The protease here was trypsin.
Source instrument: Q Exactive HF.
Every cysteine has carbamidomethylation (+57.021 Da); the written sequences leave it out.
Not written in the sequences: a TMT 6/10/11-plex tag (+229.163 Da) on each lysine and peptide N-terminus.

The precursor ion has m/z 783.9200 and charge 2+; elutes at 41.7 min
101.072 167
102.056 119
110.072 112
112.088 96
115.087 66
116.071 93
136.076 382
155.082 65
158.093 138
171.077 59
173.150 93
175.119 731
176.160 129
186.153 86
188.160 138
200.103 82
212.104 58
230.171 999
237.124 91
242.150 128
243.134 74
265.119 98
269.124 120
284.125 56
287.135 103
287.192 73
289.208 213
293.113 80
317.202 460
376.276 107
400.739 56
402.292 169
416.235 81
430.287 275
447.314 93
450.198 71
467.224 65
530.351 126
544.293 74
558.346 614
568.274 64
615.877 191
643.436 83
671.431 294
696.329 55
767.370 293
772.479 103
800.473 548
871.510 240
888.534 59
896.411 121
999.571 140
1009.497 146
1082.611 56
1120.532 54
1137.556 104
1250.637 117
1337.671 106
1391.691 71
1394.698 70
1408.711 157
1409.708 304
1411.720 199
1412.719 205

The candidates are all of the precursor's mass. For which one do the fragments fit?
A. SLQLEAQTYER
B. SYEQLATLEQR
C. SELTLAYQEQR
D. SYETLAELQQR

SLQLEAQTYER, candidate A. A count of matched b and y ions gives 16 for A, 4 for B, 3 for C and 4 for D.

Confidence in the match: 99%
Peak identities: immonium Q = 101.07 | immonium E = 102.06 | immonium R-NH3 = 112.09 | immonium Y = 136.08 | y1-NH3 = 158.09 | y1 = 175.12 | internal AQ = 200.10 | intact tag = 230.17 | internal TY-CO = 237.12 | internal LQ = 242.15 | internal LE = 243.13 | internal TY = 265.12 | y2-NH3 = 287.14 | a1 = 289.21 | internal YE = 293.11 | b1 = 317.20 | a2 = 402.29 | b2 = 430.29 | y3-NH3 = 450.20 | y3 = 467.22 | a3 = 530.35 | b3 = 558.35 | y4 = 568.27 | a4 = 643.44 | b4 = 671.43 | y5 = 696.33 | y6 = 767.37 | a5 = 772.48 | b5 = 800.47 | b6 = 871.51 | y7 = 896.41 | b7 = 999.57 | y8 = 1009.50 | b8-H2O = 1082.61 | y9-NH3 = 1120.53 | y9 = 1137.56 | y10 = 1250.64